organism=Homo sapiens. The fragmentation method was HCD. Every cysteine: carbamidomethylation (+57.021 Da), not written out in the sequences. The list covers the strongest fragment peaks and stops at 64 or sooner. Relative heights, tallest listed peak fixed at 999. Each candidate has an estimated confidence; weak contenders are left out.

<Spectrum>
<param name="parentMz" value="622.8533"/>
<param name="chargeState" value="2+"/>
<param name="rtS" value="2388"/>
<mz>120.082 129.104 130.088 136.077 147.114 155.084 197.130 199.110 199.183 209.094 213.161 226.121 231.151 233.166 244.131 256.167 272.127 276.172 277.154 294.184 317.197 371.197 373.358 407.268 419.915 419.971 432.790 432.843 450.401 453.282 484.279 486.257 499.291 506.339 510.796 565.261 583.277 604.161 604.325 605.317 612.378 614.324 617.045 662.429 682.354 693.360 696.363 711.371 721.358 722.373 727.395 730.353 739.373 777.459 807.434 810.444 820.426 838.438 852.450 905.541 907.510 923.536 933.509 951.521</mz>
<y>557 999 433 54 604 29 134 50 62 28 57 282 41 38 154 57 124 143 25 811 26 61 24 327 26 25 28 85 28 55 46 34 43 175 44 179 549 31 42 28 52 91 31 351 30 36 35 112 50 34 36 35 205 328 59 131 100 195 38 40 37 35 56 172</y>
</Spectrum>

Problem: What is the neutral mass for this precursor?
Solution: 1243.692 Da, found by subtracting 1.00728 from the m/z and multiplying the difference by 2.

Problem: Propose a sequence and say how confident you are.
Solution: [Gln->pyro-Glu]-QLDKDGVVLFK (0.99)

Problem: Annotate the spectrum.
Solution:
mz,ion
147.114,y1
294.184,y2
407.268,y3
506.339,y4
662.429,y6
777.459,y7
453.282,y8++
510.796,y9++
583.277,b5
739.373,b7
838.438,b8
951.521,b9
129.104,y1-H2O
130.088,y1-NH3
276.172,y2-H2O
277.154,y2-NH3
565.261,b5-H2O
721.358,b7-H2O
820.426,b8-H2O
933.509,b9-H2O
197.130,a2
711.371,a7
810.444,a8
213.161,int. VL
244.131,int. DK
256.167,int. GVV
272.127,int. DGV
371.197,int. DGVV
120.082,imm(F)

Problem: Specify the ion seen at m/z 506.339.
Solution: The m/z 506.339 peak is y4, meaning the last 4 residues (VLFK), charge 1+.